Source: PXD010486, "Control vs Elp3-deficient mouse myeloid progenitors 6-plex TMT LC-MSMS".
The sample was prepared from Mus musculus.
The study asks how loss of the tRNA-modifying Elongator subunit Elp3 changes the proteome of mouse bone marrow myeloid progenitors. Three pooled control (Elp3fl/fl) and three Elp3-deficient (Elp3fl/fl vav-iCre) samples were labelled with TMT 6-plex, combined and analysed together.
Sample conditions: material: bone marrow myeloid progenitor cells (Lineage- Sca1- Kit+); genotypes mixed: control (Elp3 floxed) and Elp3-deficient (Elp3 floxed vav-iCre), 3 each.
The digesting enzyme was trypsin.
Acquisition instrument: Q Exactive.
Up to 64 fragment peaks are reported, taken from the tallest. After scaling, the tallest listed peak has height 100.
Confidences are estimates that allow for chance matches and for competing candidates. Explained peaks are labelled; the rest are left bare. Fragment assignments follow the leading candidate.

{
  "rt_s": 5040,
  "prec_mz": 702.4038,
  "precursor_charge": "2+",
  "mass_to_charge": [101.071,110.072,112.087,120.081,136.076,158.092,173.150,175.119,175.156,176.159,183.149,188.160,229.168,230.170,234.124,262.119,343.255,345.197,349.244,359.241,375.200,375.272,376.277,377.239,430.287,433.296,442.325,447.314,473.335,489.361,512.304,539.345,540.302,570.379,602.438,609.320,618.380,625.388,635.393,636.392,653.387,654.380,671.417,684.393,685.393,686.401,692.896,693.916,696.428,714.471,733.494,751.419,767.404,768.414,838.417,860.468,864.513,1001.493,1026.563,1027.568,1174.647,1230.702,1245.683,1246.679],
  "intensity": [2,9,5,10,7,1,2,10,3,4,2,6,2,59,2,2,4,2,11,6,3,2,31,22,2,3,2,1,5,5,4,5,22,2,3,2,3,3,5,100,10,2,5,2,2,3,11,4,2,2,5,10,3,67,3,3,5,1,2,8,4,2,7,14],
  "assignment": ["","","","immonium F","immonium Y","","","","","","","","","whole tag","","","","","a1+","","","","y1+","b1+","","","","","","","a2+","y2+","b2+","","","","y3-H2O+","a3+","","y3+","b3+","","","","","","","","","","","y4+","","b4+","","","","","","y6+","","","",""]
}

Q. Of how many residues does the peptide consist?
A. 7 residues long.

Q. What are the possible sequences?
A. [+229.1629]-FYIDPYK[+229.1629]
Chance of being right: 99%

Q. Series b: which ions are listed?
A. b1, b2, b3 and b4.

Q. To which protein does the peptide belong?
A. H/ACA ribonucleoprotein complex subunit 1 (Gar1, Q9CY66), residues 155 to 161.

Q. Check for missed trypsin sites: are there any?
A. No.